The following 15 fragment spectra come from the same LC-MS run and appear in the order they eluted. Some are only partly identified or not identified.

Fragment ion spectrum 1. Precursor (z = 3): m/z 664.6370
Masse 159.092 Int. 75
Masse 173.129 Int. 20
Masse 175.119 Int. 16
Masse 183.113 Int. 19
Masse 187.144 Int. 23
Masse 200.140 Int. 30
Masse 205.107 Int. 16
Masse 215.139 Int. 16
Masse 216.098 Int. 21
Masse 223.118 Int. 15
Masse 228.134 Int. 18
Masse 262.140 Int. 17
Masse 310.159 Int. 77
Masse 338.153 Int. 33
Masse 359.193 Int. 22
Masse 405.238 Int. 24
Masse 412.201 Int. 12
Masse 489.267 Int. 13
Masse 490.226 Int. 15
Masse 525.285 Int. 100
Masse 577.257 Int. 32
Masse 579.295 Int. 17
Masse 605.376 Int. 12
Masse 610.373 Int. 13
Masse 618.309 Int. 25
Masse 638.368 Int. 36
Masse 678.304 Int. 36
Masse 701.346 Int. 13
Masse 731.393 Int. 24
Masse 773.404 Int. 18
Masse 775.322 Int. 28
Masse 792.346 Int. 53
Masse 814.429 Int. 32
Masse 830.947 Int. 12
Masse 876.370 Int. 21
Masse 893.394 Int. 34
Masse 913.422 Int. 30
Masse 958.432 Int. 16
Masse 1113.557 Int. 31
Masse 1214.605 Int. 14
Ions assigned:
y2 262.140
y4 490.226
y5 577.257
y6 678.304
y7 792.346
y8 893.394
b3 525.285
b4 638.368
b6 913.422
y7-NH3 775.322
y8-NH3 876.370
a4 610.373
internal TN 216.098
internal GK[+226.0776] 412.201
immonium W 159.092
Suggested sequence: LGK[+226.0776]IC[+57.0215]DWTNTSNNDK
Est. probability: 0.90
Theoretical neutral mass: 1990.8877 Da | Bonds covered: 9 of 14 | Protein match: Eukaryotic translation initiation factor 3 subunit D-1 (eIF3d1, Q9VCK0)

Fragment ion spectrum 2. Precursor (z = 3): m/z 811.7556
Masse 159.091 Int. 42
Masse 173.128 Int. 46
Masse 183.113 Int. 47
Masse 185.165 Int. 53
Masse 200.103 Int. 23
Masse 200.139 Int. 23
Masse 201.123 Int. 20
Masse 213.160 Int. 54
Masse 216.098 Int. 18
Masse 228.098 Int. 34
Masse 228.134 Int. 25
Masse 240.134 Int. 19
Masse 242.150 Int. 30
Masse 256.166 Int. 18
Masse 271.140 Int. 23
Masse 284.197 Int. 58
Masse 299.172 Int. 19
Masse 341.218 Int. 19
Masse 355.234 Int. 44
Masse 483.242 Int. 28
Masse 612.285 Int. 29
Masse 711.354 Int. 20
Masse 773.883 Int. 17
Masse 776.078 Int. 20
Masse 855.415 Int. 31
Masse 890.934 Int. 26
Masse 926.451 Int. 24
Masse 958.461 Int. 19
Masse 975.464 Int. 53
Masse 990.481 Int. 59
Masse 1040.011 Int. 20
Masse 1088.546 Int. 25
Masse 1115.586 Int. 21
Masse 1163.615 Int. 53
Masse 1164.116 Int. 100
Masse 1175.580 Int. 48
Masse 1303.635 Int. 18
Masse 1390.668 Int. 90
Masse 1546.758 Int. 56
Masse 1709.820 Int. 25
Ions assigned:
y4 483.242
y5 612.285
y6 711.354
y8 975.464
y9 1088.546
y10 1175.580
y11 1303.635
y12 1390.668
y14 1546.758
y14²⁺ 773.883
y15 1709.820
y15²⁺ 855.415
y16²⁺ 890.934
y17²⁺ 926.451
y19²⁺ 990.481
y20²⁺ 1040.011
b2 213.160
b3 284.197
b4 355.234
a2 185.165
internal SL-CO 173.128
internal SL-H2O 183.113
internal GAA 200.103
internal SL 201.123
internal SQ 216.098
internal AVG 228.134
internal AAV 242.150
internal LAA 256.166
internal GAAA 271.140
internal AAVG 299.172
Suggested sequence: VLAAVGAAAYGVSQSLYTVEGGH[+57.0215]R
Est. probability: 0.70
Runners-up: something else (prob. 0.30)

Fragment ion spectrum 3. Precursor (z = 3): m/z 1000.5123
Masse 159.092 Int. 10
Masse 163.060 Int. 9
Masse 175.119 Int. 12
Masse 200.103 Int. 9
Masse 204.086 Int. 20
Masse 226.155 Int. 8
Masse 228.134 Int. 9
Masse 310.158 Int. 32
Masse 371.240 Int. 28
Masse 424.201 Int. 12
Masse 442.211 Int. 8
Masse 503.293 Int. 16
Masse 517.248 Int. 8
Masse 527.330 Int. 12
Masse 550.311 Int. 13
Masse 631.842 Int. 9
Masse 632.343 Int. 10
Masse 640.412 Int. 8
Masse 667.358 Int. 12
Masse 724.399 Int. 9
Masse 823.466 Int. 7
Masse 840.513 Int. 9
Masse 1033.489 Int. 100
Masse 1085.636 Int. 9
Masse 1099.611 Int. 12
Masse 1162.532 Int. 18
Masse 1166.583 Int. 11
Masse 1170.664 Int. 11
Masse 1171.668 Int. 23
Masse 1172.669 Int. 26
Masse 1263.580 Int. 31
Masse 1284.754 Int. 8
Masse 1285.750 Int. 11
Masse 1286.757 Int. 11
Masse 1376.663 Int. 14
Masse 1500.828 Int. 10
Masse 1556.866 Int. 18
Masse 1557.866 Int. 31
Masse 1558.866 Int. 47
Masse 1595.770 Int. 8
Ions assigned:
y1 175.119
y5 503.293
y11 1033.489
y11²⁺ 517.248
y12 1162.532
y13 1263.580
y14 1376.663
b10 1099.611
b10²⁺ 550.311
b11²⁺ 631.842
b12²⁺ 667.358
b11²⁺+i 632.343
Suggested sequence: YLPKVAAEQVYAAFALTEPSSGSDAGSIR isolated at M+1
Est. probability: 0.90
Theoretical neutral mass: 2997.5084 Da | Bonds covered: 9 of 28

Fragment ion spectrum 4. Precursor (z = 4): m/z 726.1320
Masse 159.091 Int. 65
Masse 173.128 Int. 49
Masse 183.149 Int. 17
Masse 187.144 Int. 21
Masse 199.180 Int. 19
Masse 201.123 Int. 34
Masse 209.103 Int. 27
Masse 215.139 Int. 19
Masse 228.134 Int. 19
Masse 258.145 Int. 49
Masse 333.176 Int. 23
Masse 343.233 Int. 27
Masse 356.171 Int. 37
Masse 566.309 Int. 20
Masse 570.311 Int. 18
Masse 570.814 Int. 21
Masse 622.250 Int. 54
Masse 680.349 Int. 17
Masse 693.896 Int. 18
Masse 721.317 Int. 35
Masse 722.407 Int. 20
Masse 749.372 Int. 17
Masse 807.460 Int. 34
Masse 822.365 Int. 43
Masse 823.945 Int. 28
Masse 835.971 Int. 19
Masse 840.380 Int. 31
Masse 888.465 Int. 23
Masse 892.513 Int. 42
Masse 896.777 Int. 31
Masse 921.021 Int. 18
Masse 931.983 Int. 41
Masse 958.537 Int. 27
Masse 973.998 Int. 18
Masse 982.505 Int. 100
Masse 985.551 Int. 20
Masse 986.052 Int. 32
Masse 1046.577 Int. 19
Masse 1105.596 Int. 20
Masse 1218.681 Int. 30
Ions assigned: no assignments
Suggested sequence: unidentified

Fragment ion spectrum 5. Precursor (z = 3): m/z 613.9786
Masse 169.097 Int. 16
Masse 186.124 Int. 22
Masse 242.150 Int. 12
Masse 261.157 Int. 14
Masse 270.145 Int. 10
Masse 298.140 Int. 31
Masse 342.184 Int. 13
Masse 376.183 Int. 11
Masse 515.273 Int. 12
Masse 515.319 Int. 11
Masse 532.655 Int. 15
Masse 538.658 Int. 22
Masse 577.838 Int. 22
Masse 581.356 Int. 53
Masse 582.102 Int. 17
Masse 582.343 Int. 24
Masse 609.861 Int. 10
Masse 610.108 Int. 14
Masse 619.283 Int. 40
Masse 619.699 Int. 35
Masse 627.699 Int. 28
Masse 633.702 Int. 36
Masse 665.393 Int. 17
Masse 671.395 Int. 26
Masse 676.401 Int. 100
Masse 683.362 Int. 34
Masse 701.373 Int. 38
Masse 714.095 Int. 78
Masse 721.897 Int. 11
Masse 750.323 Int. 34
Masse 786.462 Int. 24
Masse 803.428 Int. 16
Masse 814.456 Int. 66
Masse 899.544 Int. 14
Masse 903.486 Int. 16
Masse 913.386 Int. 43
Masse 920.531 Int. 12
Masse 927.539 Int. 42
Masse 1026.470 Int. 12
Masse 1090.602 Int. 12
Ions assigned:
y2 261.157
y3 376.183
y5 619.283
y6 750.323
y7 913.386
y8 1026.470
b4 515.273
b6 701.373
b7 814.456
b8 927.539
b9 1090.602
b6-H2O 683.362
b6-H2O²⁺ 342.184
a7 786.462
a8 899.544
Suggested sequence: [+57.0215]-RPFGVSLLYMGWDNK
Est. probability: 0.60
Runners-up: something else (prob. 0.40)

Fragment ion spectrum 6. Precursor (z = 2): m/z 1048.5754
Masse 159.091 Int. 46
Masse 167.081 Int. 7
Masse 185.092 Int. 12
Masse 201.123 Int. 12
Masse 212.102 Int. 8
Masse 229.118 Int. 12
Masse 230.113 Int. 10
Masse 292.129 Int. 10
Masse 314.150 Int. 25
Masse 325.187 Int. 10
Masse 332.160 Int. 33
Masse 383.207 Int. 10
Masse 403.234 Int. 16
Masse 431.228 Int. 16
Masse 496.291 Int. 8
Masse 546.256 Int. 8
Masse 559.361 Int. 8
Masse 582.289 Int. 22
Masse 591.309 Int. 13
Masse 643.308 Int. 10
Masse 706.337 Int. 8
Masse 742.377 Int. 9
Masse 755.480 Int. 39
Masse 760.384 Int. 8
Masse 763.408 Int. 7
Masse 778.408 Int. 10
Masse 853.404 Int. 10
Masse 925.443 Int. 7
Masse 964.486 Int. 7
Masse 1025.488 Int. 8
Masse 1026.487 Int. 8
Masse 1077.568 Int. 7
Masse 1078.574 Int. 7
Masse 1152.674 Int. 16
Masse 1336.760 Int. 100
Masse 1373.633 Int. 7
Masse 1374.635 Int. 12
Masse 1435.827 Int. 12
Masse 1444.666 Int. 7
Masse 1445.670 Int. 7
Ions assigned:
y4 559.361
y6 755.480
y10 1152.674
y12 1336.760
y13 1435.827
b2 229.118
b7 760.384
b6-H2O 643.308
b7-H2O 742.377
a2 201.123
internal PS-H2O 167.081
internal PS 185.092
internal PSF-H2O 314.150
internal PSF 332.160
internal PVW 383.207
internal PSFV 431.228
internal PVWI 496.291
internal PSPSNV 582.289
immonium W 159.091
Suggested sequence: DLTPSFVPSPSNVPVWIIK
Est. probability: 0.90
Theoretical neutral mass: 2095.1354 Da | Bonds covered: 6 of 18

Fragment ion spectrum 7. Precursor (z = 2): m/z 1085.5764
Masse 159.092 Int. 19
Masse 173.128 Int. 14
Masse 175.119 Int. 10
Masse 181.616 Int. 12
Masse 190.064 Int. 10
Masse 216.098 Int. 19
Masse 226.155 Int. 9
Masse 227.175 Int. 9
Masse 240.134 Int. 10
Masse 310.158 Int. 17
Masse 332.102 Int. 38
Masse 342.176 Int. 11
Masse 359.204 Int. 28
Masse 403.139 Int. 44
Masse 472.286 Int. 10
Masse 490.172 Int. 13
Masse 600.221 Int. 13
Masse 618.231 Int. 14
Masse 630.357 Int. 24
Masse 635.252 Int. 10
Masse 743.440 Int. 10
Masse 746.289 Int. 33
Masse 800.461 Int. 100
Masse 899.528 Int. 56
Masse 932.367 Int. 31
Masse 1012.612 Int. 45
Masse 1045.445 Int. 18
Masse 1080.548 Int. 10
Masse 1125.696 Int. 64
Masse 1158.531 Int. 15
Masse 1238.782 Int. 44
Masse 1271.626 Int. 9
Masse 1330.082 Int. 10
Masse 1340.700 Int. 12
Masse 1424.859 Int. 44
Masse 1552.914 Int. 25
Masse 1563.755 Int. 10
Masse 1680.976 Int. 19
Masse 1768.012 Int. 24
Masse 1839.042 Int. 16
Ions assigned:
y1 175.119
y3 359.204
y4 472.286
y6 630.357
y7 743.440
y8 800.461
y9 899.528
y10 1012.612
y11 1125.696
y12 1238.782
y13 1424.859
y14 1552.914
y15 1680.976
y16 1768.012
y17 1839.042
b2 332.102
b3 403.139
b4 490.172
b5 618.231
b6 746.289
b7 932.367
b8 1045.445
b9 1158.531
b10 1271.626
y3-NH3 342.176
b5-H2O 600.221
a1 190.064
internal SQ 216.098
internal LL 227.175
immonium W 159.092
Suggested sequence: [+57.0215]-C[+57.0215]NASQQWLLLVGISALPSR
Est. probability: 0.75
Runners-up: something else (prob. 0.25)

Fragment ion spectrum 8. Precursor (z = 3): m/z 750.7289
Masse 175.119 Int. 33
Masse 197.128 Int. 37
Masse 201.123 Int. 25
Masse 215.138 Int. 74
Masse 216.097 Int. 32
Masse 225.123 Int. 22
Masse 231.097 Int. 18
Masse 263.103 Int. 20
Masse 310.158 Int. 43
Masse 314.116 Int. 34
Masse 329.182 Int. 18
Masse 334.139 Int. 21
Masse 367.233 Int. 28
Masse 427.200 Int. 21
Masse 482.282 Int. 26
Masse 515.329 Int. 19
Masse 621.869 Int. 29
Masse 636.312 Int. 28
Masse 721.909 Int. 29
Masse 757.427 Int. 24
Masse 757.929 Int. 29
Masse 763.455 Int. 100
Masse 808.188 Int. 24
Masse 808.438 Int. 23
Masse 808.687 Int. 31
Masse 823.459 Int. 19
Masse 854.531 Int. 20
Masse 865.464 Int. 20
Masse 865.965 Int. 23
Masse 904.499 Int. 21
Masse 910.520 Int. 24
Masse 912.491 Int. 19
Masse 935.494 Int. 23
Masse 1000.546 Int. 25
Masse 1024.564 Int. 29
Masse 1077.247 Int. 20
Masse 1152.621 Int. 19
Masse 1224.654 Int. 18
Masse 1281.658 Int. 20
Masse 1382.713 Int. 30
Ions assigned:
y1 175.119
y4 482.282
y7 763.455
y8 910.520
y9 1024.564
y10 1152.621
y11 1281.658
y12 1382.713
y16²⁺ 912.491
b3 314.116
b4 427.200
internal LSQ 329.182
Suggested sequence: C[+39.9949]VALSQLLTEQNFPAIGIHR
Est. probability: 0.70
Runners-up: something else (prob. 0.30)

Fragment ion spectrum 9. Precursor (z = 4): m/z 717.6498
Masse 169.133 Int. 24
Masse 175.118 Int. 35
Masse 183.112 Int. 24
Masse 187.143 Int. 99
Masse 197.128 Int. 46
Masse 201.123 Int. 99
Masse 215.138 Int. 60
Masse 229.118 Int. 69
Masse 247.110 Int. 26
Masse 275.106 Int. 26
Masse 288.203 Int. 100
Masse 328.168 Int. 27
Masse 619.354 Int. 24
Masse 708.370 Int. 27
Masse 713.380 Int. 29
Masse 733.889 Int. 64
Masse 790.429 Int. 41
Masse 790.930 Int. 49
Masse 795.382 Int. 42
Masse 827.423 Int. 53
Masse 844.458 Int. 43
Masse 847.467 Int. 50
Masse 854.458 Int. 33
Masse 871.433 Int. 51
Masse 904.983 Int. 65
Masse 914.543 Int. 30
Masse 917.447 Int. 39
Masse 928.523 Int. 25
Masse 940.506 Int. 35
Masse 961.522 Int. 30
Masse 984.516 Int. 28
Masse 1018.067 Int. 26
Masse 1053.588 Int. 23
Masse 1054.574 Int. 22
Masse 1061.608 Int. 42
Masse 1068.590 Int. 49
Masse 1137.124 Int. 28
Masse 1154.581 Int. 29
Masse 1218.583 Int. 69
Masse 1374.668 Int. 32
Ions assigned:
y1 175.118
y2 288.203
y12²⁺ 733.889
y13²⁺ 790.429
y14²⁺ 854.458
y15²⁺ 904.983
y16²⁺ 961.522
y17²⁺ 1018.067
y18²⁺ 1068.590
y19²⁺ 1137.124
y22³⁺ 847.467
b2 229.118
b9-H2O 928.523
a2 201.123
internal VP-CO 169.133
internal TL-CO 187.143
internal VP 197.128
internal TL 215.138
internal PVAHTL 619.354
y13²⁺+i 790.930
Suggested sequence: EVVPVAHTLITQISSIRVYFPNDLR
Est. probability: 0.99
Theoretical neutral mass: 2866.5705 Da | Bonds covered: 12 of 24 | Protein match: RNA helicase (Mtr4, Q9Y134)

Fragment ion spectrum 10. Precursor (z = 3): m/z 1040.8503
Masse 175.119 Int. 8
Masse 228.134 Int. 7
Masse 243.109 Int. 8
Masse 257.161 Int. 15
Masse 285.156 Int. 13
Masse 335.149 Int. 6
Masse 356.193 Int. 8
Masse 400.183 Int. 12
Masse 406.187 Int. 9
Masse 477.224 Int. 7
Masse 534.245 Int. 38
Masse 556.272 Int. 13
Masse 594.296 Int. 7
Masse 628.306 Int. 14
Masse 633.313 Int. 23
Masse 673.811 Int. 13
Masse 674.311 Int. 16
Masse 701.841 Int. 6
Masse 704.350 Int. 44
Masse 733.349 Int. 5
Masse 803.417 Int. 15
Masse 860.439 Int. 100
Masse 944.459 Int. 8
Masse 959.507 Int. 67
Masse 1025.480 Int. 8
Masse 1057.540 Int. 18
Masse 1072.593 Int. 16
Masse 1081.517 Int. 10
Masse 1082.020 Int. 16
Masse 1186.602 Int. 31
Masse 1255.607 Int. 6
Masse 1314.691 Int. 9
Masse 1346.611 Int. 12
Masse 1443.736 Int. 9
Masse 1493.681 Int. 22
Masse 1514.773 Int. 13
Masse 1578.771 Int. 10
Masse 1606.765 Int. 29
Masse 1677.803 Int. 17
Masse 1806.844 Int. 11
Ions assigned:
y1 175.119
y2 335.149
y3 406.187
y4 477.224
y5 534.245
y6 633.313
y7 704.350
y8 803.417
y9 860.439
y10 959.507
y11 1072.593
y13 1314.691
y14 1443.736
y15 1514.773
b2 285.156
b3 400.183
b7 944.459
b8 1057.540
b10 1346.611
b10²⁺ 673.811
b11 1493.681
b12 1606.765
b13 1677.803
b14 1806.844
b17²⁺ 1081.517
a2 257.161
a12 1578.771
internal NL 228.134
internal QN 243.109
internal QNL 356.193
b10²⁺+i 674.311
b17²⁺+i 1082.020
Suggested sequence: [+57.0215]-NLDPQRYIEC[+57.0215]FIAEQNLVGVAVGAAC[+57.0215]R
Est. probability: 0.70
Runners-up: something else (prob. 0.30)

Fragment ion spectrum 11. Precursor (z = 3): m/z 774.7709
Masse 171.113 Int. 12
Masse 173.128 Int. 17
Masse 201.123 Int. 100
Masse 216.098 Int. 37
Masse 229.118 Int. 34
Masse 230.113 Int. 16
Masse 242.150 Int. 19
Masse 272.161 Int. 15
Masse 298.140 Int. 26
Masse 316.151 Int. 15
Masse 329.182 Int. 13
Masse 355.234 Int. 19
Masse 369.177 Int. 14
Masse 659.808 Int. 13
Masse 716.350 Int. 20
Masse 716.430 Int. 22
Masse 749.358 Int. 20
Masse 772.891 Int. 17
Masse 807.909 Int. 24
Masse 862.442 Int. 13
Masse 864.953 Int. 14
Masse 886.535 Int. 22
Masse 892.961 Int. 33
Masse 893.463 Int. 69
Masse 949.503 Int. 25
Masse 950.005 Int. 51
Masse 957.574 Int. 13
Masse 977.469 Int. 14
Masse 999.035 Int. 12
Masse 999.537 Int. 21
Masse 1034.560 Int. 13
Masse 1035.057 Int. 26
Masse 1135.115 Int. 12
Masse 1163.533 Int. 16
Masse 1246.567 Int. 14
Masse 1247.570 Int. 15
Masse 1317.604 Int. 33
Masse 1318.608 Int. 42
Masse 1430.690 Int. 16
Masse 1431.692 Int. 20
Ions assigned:
y8 716.430
y10 886.535
y11 957.574
b2 216.098
b3 329.182
Suggested sequence: [+57.0215]-SALPQDNALLATLAGLGTGAAIVK
Est. probability: 0.40
Runners-up: something else (prob. 0.60)

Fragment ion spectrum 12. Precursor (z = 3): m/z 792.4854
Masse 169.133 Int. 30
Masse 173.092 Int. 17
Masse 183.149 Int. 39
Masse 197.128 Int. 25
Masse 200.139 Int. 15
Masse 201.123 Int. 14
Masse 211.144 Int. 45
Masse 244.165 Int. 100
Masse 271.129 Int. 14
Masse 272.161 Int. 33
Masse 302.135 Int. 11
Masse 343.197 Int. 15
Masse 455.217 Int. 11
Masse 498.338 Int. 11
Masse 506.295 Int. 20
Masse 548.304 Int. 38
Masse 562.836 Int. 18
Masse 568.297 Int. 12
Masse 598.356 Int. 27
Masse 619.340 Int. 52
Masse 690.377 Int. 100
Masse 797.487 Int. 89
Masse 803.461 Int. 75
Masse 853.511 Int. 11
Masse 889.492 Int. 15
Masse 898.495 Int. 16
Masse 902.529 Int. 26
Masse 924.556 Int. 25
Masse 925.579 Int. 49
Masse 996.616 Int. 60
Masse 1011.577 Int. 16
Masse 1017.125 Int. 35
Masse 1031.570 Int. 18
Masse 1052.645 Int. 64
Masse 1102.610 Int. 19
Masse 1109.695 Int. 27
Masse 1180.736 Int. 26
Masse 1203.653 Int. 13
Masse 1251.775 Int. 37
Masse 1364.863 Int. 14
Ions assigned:
y4 498.338
y7 797.487
y8 925.579
y9 996.616
y10 1109.695
y11 1180.736
y12 1251.775
y13 1364.863
y17²⁺ 924.556
y19²⁺ 1017.125
b2 272.161
b3 343.197
b8 898.495
b9 1011.577
b9²⁺ 506.295
b10²⁺ 562.836
b11²⁺ 598.356
b20²⁺ 1052.645
a2 244.165
internal IP-CO 183.149
internal AK 200.139
internal IP 211.144
Suggested sequence: [+57.0215]-TIAGKEQLLIAAIAKGLEIIPR
Est. probability: 0.45
Runners-up: something else (prob. 0.55)

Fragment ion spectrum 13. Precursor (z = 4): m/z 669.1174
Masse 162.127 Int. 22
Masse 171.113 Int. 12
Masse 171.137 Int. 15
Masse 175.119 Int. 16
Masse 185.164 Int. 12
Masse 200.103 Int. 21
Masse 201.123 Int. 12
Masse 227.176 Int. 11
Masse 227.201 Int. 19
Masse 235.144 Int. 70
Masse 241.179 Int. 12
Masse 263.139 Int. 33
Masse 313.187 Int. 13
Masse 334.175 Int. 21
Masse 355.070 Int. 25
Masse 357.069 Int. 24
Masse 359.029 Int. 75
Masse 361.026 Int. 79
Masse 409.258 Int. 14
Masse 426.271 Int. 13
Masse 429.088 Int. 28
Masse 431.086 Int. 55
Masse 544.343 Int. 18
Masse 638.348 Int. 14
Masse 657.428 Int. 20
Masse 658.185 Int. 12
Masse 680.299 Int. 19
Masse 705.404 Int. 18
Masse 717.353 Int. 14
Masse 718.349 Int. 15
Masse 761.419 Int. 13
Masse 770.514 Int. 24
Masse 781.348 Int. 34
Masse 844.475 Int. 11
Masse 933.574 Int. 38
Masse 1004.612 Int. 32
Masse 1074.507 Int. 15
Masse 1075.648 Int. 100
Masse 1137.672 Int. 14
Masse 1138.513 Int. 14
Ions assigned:
y1 175.119
y6 680.299
y7 781.348
y12 1138.513
b2 200.103
b3 313.187
b4 426.271
y7-CH4SO 717.353
b7-NH3 638.348
Suggested sequence: AQLLTAGAGLLGALVAIGGSGVTSAM[+15.9949]EAR isolated at M+2
Est. probability: 0.90
Theoretical neutral mass: 2670.4375 Da | Bonds covered: 7 of 28 | Protein match: Zinc transporter ZIP13 homolog (Zip99C, Q9VAF0)

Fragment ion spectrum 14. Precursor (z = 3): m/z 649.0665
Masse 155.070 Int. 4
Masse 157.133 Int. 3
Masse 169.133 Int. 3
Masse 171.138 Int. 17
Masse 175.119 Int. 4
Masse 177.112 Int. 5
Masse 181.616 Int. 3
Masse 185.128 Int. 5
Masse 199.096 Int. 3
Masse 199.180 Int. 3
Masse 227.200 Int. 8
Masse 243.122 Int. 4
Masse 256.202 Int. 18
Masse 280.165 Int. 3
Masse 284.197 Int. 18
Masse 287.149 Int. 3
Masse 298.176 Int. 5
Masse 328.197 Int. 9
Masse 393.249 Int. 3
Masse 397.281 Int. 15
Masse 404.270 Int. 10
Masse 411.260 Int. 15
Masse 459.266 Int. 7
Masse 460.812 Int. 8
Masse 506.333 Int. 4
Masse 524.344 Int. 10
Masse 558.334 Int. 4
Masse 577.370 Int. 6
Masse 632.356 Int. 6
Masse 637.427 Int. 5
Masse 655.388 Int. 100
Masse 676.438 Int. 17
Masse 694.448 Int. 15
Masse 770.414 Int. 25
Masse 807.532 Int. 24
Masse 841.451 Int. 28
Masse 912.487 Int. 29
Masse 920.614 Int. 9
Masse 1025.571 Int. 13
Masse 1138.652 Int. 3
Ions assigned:
y1 175.119
y4 459.266
y5 558.334
y6 655.388
y6²⁺ 328.197
y7 770.414
y8 841.451
y9 912.487
y10 1025.571
y11 1138.652
b2 284.197
b3 397.281
b6 694.448
b7 807.532
b8 920.614
b5-H2O 577.370
b6-H2O 676.438
a2 256.202
internal LA-CO 157.133
internal LA 185.128
internal PTV-H2O 280.165
internal PTV 298.176
internal LPTV 411.260
internal PTVLL 524.344
internal PTVLLL 637.427
Suggested sequence: [+57.0215]-LLLPTVLLLAADPVANVR
Est. probability: 0.70
Runners-up: something else (prob. 0.30)

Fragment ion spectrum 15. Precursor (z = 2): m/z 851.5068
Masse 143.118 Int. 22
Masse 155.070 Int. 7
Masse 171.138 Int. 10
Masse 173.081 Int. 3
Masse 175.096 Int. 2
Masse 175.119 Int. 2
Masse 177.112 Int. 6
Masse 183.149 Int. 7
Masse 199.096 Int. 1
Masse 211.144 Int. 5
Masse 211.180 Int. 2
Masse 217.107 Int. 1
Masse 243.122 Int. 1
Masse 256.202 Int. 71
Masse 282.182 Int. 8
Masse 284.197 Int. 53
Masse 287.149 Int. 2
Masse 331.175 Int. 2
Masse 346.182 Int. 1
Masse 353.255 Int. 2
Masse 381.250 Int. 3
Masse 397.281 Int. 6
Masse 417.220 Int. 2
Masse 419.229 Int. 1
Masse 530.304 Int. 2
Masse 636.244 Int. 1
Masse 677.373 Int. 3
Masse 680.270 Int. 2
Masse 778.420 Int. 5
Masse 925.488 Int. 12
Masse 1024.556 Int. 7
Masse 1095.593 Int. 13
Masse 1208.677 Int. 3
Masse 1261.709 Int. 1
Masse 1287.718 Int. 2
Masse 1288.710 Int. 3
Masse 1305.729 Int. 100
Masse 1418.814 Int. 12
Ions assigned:
y1 175.119
y3 346.182
y4 417.220
y5 530.304
y6 677.373
y7 778.420
y8 925.488
y9 1024.556
y10 1095.593
y11 1208.677
y12 1305.729
y13 1418.814
b2 284.197
b3 397.281
y12-H2O 1287.718
y12-NH3 1288.710
a1 143.118
a2 256.202
internal IP-CO 183.149
internal IP 211.144
internal PIA 282.182
internal PIAV 381.250
internal AVFT 419.229
Suggested sequence: [+57.0215]-LLIPIAVFTFLAGNR
Est. probability: 0.70
Runners-up: something else (prob. 0.30)

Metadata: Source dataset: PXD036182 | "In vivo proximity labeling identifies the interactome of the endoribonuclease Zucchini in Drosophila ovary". The sample was taken from Drosophila melanogaster. TurboID proximity labeling in Drosophila ovaries was used to map the proximal proteome of the piRNA biogenesis endoribonuclease Zucchini (Zuc). Biotinylated peptides from ovaries expressing Zuc-TurboID were compared with a control TurboID construct, here a nuclear export signal (NES) TurboID. Conditions of this sample: material: ovary; genotype: transgenic Zucchini-TurboID; treatment: bait: Zucchini-TurboID; extract: streptavidin-enriched biotinylated peptides. The sample was digested using trypsin. Data were collected with HCD fragmentation on Orbitrap Eclipse.